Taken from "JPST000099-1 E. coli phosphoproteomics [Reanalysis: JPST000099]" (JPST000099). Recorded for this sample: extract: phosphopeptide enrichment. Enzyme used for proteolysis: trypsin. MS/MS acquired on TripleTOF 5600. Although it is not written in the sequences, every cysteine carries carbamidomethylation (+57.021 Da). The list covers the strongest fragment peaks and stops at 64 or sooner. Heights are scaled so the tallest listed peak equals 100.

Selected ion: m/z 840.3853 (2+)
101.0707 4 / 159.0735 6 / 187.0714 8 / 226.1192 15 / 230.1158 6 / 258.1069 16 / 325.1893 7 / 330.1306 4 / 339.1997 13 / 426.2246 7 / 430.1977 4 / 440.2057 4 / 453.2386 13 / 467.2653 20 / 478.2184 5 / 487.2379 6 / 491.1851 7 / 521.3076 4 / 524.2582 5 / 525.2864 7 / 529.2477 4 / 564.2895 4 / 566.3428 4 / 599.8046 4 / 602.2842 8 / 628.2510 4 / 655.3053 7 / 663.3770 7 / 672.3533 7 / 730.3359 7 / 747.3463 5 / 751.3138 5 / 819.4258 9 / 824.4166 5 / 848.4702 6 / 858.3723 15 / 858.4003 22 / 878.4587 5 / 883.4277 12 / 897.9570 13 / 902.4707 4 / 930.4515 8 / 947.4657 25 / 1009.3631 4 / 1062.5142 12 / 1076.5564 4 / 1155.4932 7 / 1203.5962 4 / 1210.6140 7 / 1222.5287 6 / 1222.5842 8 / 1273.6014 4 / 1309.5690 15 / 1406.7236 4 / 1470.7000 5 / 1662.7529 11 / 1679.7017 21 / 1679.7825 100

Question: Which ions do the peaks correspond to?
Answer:
mz,ion
426.2246,y3
525.2864,y4
672.3533,y5
819.4258,y6
947.4657,y7
1062.5142,y8
1222.5287,y9
1309.5690,y10
747.3463,y12++
187.0714,b2
258.1069,b3
1155.4932,b10
930.4515,y7-NH3
440.2057,b5-H2O
159.0735,a2
230.1158,a3
101.0707,imm Q

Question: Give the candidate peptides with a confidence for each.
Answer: DAALSCDQFFVNHR, 99%

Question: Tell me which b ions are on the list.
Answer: b2, b3 and b10.